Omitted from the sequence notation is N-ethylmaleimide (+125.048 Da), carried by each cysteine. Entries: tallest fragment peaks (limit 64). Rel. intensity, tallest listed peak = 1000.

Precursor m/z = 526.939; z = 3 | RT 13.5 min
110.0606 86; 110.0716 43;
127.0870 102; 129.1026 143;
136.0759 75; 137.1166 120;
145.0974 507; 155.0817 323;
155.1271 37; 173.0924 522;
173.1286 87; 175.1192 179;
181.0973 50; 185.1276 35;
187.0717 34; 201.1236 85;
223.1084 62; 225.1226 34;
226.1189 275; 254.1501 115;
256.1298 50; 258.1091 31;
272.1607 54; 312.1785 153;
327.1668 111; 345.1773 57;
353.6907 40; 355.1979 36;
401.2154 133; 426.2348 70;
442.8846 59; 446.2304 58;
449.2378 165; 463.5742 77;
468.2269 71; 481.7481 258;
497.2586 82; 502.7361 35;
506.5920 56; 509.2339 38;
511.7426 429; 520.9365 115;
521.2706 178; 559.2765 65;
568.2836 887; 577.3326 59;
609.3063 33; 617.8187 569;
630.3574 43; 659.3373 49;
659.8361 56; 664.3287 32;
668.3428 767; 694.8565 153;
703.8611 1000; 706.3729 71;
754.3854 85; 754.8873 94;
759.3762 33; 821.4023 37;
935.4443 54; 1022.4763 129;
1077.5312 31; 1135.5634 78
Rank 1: ATATVLSNDEKHHR 0.99
Formula: C65H107N23O23
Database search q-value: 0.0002
Species: Drosophila melanogaster
Observed mass: 1577.795 Da
Order taken from the database: none
Peaks accounted for: y1+ 175.1192, y2+ 312.1785, y3+ 449.2378, y3++ 225.1226, y4+ 577.3326, y5+ 706.3729, y5++ 353.6907, y6+ 821.4023, y7+ 935.4443, y7++ 468.2269, y8+ 1022.4763, y8++ 511.7426, y9+ 1135.5634, y9++ 568.2836, y10++ 617.8187, y11++ 668.3428, y12++ 703.8611, y13++ 754.3854, b2+ 173.0924, b4+ 345.1773, y8-H2O++ 502.7361, y9-H2O++ 559.2765, y10-NH3++ 609.3063, y11-H2O++ 659.3373, y11-NH3++ 659.8361, y12-H2O++ 694.8565, b2-H2O+ 155.0817, b3-H2O+ 226.1189, b4-H2O+ 327.1668, b5-H2O+ 426.2348, a2+ 145.0974, precursor-H2O+++ 520.9365, int TV-CO 173.1286, int TV 201.1236, int ATV-H2O 254.1501, int ATV 272.1607, imm(H) 110.0716, precursor-H2O+++ M+1 521.2706, y13++ M+1 754.8873

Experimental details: The sample is from Drosophila melanogaster. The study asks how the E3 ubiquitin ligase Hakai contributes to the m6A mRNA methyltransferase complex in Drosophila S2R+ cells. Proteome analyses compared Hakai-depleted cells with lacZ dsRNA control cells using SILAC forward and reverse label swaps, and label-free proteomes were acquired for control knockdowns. Conditions of this sample: strain: S2R+; material: cells; silac mix: Hakai knockdown (heavy) vs lacZ control knockdown (light), forward. Proteins were cut into peptides with trypsin. Data were collected with HCD fragmentation on Q Exactive Plus.